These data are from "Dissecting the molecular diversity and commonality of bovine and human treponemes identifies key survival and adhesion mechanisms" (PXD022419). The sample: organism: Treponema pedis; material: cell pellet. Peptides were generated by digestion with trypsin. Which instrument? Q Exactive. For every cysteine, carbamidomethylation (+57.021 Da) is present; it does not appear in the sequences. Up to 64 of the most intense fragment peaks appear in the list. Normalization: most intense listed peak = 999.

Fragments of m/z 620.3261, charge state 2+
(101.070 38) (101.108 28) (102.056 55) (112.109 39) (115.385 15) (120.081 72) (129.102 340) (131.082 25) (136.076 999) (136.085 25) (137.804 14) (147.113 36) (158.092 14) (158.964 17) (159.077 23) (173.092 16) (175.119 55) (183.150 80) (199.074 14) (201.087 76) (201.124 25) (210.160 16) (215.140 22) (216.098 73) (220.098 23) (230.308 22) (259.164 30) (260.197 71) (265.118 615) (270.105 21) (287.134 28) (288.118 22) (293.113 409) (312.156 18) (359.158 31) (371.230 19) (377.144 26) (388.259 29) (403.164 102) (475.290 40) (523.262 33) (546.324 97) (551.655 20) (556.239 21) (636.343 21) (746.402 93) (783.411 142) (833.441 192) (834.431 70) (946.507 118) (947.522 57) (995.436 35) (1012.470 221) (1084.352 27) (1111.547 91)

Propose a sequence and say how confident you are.
KVNDFLYANR 99%

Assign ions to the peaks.
a1: 101.108
imm. F: 120.081
imm. Y: 136.076
y1-NH3: 158.092
y1: 175.119
b2-H2O: 210.160
int. NDF: 377.144
y4: 523.262
y5: 636.343
y6: 783.411
y8: 1012.470
y9: 1111.547

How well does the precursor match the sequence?
The calculated m/z equals 620.3277; accordingly, the error equals -2.5 ppm.

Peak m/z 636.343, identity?
The peak at m/z 636.343 is the ion y5, which here means the last 5 residues (LYANR), charge 1+.